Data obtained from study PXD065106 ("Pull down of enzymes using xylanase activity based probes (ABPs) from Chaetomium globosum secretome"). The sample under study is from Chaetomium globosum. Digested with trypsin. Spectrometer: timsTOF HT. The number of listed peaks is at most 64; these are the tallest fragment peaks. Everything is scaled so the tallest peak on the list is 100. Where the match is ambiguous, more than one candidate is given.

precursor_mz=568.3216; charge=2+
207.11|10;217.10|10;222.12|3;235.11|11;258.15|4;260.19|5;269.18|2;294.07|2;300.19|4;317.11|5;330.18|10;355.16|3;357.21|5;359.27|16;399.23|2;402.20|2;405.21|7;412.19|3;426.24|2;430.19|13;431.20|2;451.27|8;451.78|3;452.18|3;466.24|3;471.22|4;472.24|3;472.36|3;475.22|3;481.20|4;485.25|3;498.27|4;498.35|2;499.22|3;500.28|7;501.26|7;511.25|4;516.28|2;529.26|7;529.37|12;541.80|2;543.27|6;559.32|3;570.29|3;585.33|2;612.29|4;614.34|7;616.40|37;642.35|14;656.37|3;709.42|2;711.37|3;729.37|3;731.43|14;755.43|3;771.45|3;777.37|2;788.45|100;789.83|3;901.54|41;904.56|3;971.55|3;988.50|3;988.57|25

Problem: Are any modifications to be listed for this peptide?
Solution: No modifications to list.

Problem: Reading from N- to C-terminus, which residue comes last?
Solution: Lysine (K)

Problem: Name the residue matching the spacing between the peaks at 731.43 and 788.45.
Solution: The gap is 57.02, which matches glycine (G), residue mass 57.02.

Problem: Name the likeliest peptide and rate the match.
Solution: FSLGDSGLVLK
Probability: 0.99

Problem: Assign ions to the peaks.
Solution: 207.11: a2, 217.10: b2-H2O, 235.11: b2, 258.15: internal-SLG, 260.19: y2, 300.19: y6-NH3++, 317.11: internal-GDSG, 330.18: b3-H2O, 357.21: y7-H2O++, 359.27: y3, 405.21: b4, 451.27: y9++, 529.37: y5, 559.32: precursor-H2O++, 616.40: y6, 731.43: y7, 777.37: b8, 788.45: y8, 901.54: y9, 988.57: y10

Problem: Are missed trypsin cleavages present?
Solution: No.

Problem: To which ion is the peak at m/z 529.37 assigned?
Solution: The peak at m/z 529.37 is the ion y5, which here means the last 5 residues (GLVLK), charge 1+.

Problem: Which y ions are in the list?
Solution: y2, y3, y5, y6, y7, y8, y9 and y10.

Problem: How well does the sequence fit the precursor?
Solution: The theoretical m/z is 568.3215, which gives an error of +0.2 ppm.